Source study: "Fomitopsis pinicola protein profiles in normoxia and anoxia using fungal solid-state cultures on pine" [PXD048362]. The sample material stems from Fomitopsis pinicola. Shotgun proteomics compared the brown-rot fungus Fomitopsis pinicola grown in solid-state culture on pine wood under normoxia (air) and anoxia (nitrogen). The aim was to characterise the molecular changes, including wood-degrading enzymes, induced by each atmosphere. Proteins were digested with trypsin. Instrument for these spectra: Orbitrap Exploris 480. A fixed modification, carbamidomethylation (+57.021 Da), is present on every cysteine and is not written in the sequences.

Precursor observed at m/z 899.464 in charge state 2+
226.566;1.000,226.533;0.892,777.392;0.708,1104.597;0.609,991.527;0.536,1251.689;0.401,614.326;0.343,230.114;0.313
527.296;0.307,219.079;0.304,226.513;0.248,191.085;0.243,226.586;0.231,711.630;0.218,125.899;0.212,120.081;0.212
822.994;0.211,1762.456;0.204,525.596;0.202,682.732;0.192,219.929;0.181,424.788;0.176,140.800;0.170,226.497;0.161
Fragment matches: 527.296 (y5), 614.326 (y6), 777.392 (y7), 991.527 (y9), 1104.597 (y10), 1251.689 (y11), 219.079 (b2), 191.085 (a2), 230.114 (internal-TQ), 120.081 (Imm-F)
Suggested sequence: SMVTQFLTLYSPSAPR - 0.90
Elemental formula: C81H128N20O24S
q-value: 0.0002
Measured neutral mass: 1796.913 Da